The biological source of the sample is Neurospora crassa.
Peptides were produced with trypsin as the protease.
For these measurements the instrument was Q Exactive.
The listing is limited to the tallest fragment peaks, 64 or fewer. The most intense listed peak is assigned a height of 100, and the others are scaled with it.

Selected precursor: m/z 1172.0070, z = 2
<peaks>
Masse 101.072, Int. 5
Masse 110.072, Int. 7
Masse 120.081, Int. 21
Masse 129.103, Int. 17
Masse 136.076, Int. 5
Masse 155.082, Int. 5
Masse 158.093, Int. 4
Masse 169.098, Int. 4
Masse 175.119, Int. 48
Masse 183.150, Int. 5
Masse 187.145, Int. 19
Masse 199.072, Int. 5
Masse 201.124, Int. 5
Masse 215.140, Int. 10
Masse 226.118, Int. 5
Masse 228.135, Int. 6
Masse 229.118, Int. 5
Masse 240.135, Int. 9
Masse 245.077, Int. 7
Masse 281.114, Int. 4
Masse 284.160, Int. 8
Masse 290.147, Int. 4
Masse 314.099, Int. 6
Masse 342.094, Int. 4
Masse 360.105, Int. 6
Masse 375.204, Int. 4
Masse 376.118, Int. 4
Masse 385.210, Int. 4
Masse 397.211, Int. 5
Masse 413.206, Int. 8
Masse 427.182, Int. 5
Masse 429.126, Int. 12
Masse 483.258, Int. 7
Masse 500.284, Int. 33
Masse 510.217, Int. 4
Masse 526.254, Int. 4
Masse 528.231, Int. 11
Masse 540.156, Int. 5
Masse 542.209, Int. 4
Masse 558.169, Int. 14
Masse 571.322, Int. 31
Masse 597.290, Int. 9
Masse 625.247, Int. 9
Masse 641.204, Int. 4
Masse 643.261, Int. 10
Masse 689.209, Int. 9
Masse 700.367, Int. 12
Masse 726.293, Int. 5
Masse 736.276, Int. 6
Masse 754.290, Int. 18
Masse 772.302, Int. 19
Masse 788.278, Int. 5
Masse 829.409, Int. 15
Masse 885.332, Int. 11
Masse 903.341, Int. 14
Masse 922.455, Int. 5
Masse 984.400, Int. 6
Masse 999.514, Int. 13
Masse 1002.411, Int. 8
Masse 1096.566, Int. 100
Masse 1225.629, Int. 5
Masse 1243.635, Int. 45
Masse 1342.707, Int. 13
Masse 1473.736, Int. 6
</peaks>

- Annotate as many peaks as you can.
  y1 +R at 175.12; y2 +D at 290.15; y4 +PL at 500.28; y5 +A at 571.32; y6 +E at 700.37; y7 +E at 829.41; y9 +GI at 999.51; y10 +P at 1096.57; y11 +F at 1243.64; y12 +V at 1342.71; y13 +M at 1473.74; b2 +TI at 215.14; y1-NH3 at 158.09; y4-NH3 at 483.26; y11-H2O at 1225.63; b3-H3PO4 at 284.16; b4-H3PO4 at 413.21; b5-H3PO4 at 528.23; b6-H3PO4 at 643.26; b7-H3PO4 at 772.30; b8-H3PO4 at 903.34; b9-H3PO4 at 1002.41; a2 at 187.15; PG internal at 155.08; AP internal at 169.10; LD-CO internal at 201.12; LD internal at 229.12; ED internal at 245.08; EDD-H2O internal at 342.09; EDD internal at 360.11; DEM internal at 376.12; PGIE internal at 397.21; EEAP internal at 427.18; PGIEE internal at 526.25; PGIEEA internal at 597.29; imm(F) at 120.08

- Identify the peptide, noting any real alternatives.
  * TIS[+79.9663]EDDEMVFPGIEEAPLDR (fairly high)
* T[+79.9663]ISEDDEMVFPGIEEAPLDR (very low)

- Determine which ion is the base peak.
  m/z 1096.566 is assigned as y10, that is, the last 10 residues (PGIEEAPLDR), charge 1+.